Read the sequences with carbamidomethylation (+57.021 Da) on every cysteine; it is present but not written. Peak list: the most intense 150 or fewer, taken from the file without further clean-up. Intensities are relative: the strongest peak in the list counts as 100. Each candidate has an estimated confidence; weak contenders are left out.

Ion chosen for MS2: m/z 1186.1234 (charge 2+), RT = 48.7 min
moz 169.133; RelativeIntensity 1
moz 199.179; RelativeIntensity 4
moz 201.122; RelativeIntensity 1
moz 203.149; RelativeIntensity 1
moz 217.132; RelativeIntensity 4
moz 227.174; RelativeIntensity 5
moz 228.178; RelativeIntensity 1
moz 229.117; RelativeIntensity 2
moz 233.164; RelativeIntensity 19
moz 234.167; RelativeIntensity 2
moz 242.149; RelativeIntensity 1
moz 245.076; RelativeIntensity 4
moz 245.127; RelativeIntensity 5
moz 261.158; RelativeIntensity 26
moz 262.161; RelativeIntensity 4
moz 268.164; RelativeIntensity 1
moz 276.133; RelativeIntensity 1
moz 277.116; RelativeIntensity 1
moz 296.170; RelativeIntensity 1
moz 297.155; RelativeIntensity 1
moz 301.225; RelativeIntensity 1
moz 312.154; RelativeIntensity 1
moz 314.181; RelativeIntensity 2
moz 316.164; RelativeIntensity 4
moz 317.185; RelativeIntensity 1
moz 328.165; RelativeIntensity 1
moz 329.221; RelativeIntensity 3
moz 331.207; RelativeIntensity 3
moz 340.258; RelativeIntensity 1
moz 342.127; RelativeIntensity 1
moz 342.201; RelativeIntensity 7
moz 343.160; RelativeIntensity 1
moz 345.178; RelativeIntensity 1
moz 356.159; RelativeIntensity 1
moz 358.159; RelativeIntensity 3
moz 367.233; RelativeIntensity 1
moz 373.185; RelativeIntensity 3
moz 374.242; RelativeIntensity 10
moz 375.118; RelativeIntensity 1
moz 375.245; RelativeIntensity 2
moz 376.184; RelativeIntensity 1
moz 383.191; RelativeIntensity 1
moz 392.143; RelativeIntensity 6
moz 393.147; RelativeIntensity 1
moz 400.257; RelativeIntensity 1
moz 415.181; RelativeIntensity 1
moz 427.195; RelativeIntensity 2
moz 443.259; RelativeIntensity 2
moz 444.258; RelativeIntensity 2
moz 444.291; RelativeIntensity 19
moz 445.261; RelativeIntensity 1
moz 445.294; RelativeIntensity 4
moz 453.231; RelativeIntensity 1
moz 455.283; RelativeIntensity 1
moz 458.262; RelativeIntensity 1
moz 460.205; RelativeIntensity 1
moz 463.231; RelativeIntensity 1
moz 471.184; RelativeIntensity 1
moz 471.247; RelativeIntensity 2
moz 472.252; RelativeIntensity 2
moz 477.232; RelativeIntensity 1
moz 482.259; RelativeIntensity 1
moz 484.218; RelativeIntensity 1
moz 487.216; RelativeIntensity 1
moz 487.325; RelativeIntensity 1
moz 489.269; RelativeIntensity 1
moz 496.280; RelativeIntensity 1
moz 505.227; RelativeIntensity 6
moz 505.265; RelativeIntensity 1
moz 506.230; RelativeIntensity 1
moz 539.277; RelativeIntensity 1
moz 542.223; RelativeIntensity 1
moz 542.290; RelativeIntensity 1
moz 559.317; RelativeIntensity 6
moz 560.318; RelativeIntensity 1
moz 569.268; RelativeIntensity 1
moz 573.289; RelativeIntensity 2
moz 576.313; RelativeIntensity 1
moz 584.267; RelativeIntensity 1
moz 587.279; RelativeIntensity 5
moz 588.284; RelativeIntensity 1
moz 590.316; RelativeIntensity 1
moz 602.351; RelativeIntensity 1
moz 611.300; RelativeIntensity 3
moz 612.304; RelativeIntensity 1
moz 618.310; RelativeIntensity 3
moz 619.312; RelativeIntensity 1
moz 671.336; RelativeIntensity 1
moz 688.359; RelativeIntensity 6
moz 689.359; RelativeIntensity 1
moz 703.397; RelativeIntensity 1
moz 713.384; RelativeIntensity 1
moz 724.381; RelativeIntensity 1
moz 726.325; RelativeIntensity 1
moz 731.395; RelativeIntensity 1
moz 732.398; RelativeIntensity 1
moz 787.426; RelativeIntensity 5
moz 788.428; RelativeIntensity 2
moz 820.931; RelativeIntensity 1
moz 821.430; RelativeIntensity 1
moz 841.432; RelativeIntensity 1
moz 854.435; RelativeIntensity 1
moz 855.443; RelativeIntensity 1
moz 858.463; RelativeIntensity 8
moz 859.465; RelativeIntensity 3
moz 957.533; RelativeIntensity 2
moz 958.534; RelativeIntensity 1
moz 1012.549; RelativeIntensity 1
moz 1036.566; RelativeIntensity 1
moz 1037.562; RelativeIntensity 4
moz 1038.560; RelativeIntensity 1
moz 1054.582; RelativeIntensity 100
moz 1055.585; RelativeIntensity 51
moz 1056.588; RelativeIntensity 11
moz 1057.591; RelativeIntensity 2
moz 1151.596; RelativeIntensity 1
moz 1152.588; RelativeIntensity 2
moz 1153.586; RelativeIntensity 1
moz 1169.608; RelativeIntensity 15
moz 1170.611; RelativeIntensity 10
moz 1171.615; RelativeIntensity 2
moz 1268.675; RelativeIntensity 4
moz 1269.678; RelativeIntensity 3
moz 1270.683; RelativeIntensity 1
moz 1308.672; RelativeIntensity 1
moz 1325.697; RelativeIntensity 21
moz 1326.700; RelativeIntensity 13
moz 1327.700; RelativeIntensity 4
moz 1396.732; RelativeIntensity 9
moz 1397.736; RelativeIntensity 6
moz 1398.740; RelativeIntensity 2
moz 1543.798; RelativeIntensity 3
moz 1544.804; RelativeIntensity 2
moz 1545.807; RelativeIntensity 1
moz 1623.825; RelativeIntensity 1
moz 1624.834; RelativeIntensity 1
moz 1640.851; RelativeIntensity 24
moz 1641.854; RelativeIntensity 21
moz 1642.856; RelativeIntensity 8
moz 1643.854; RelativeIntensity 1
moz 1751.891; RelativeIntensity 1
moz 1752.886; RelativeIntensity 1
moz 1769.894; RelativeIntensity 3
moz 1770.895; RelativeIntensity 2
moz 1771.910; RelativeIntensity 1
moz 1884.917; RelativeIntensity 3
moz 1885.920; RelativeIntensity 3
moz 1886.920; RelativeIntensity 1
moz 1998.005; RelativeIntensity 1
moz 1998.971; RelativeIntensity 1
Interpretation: FILLDEPFAGVDPVAVEDIQR(me2) 0.90
Mods: dimethylation on R21
Precursor mass error: -6.3 ppm
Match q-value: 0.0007
Protein match: ABC transporter related (Fjoh_0285, A5FN91)
Observed mass: 2370.232 Da
Order not fixed by the main ion series: F1-I2
Interpreted peaks: [(199.179, "int IL-CO"), (201.122, "int LD-CO"), (203.149, "y1"), (217.132, "int PF-CO"), (227.174, "int IL"), (228.178, "int IL iso1"), (229.117, "int LD"), (233.164, "a2"), (234.167, "a2 iso1"), (242.149, "int IQ"), (245.076, "int DE"), (245.127, "int PF"), (261.158, "b2"), (262.161, "b2 iso1"), (268.164, "int PVA"), (276.133, "int FAG"), (312.154, "int VDP"), (314.181, "y2-NH3"), (316.164, "int PFA"), (331.207, "y2"), (340.258, "int ILL"), (342.127, "int DEP"), (342.201, "int LLD"), (343.160, "int AGVD"), (358.159, "int LDE"), (367.233, "int PVAV"), (373.185, "int PFAG"), (374.242, "b3"), (375.245, "b3 iso1"), (383.191, "int DPVA"), (415.181, "int AVED"), (444.291, "y3"), (445.294, "y3 iso1"), (455.283, "int ILLD"), (472.252, "int PFAGV"), (487.325, "b4"), (542.290, "y4-NH3"), (559.317, "y4"), (560.318, "y4 iso1"), (587.279, "int PFAGVD"), (588.284, "int PFAGVD iso1"), (602.351, "b5"), (611.300, "int PVAVED"), (612.304, "int PVAVED iso1"), (671.336, "y5-NH3"), (688.359, "y5"), (689.359, "y5 iso1"), (703.397, "a6"), (713.384, "b6-H2O"), (731.395, "b6"), (732.398, "b6 iso1"), (787.426, "y6"), (788.428, "y6 iso1"), (820.931, "y15++"), (821.430, "y15++ iso1"), (841.432, "y7-NH3"), (858.463, "y7"), (859.465, "y7 iso1"), (957.533, "y8"), (958.534, "y8 iso1"), (1036.566, "y9-H2O"), (1037.562, "y9-NH3"), (1038.560, "y9-NH3 iso1"), (1054.582, "y9"), (1055.585, "y9 iso1"), (1056.588, "y9 iso2"), (1057.591, "y9 iso3"), (1151.596, "y10-H2O"), (1152.588, "y10-NH3"), (1153.586, "y10-NH3 iso1"), (1169.608, "y10"), (1170.611, "y10 iso1"), (1171.615, "y10 iso2"), (1268.675, "y11"), (1269.678, "y11 iso1"), (1270.683, "y11 iso2"), (1308.672, "y12-NH3"), (1325.697, "y12"), (1326.700, "y12 iso1"), (1327.700, "y12 iso2"), (1396.732, "y13"), (1397.736, "y13 iso1"), (1398.740, "y13 iso2"), (1543.798, "y14"), (1544.804, "y14 iso1"), (1545.807, "y14 iso2"), (1623.825, "y15-NH3"), (1624.834, "y15-NH3 iso1"), (1640.851, "y15"), (1641.854, "y15 iso1"), (1642.856, "y15 iso2"), (1643.854, "y15 iso3"), (1751.891, "y16-H2O"), (1752.886, "y16-H2O iso1"), (1769.894, "y16"), (1770.895, "y16 iso1"), (1771.910, "y16 iso2"), (1884.917, "y17"), (1885.920, "y17 iso1"), (1886.920, "y17 iso2"), (1998.005, "y18")]

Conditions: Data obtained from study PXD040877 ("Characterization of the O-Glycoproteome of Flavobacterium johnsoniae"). The sample was obtained from Flavobacterium johnsoniae UW101. Recorded for this sample: strain: UW101; material: soluble fraction; extract: SDS-PAGE gel bands, trypsin digest. Cleaved with trypsin. Instrument for these spectra: Orbitrap Fusion Lumos.